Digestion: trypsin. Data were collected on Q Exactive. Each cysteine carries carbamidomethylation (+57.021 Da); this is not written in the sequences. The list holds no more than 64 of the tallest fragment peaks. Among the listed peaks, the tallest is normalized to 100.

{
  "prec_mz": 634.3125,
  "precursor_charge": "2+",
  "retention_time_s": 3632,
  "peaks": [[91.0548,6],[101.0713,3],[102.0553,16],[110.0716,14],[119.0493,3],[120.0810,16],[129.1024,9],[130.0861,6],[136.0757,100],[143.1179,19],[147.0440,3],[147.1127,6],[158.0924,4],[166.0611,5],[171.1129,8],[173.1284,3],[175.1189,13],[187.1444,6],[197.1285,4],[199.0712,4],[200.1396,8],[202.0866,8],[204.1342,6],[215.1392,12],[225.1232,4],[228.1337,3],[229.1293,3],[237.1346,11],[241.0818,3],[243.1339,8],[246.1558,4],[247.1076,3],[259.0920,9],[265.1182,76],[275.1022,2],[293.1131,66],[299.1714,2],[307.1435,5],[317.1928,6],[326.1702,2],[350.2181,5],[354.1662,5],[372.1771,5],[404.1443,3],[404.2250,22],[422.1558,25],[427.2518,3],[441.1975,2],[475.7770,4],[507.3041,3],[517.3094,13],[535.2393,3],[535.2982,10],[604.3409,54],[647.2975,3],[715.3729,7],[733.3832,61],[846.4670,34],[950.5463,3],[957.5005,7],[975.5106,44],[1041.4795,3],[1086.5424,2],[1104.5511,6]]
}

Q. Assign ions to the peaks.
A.
175.1189 → y1
246.1558 → y2
317.1928 → y3
404.2250 → y4
517.3094 → y5
604.3409 → y6
733.3832 → y7
846.4670 → y8
975.5106 → y9
1104.5511 → y10
293.1131 → b2
422.1558 → b3
535.2393 → b4
158.0924 → y1-NH3
229.1293 → y2-NH3
715.3729 → y7-H2O
957.5005 → y9-H2O
1086.5424 → y10-H2O
275.1022 → b2-H2O
404.1443 → b3-H2O
265.1182 → a2
215.1392 → EL-CO internal
225.1232 → EL-H2O internal
241.0818 → EE-H2O internal
243.1339 → EL internal
259.0920 → EE internal
354.1662 → EEL-H2O internal
372.1771 → EEL internal
102.0553 → imm E
136.0757 → imm Y

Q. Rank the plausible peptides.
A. YEELESLSAAR (prob. 99%)

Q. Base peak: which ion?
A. Ion: imm Y. m/z: 136.0757. Corresponds to the immonium ion of tyrosine.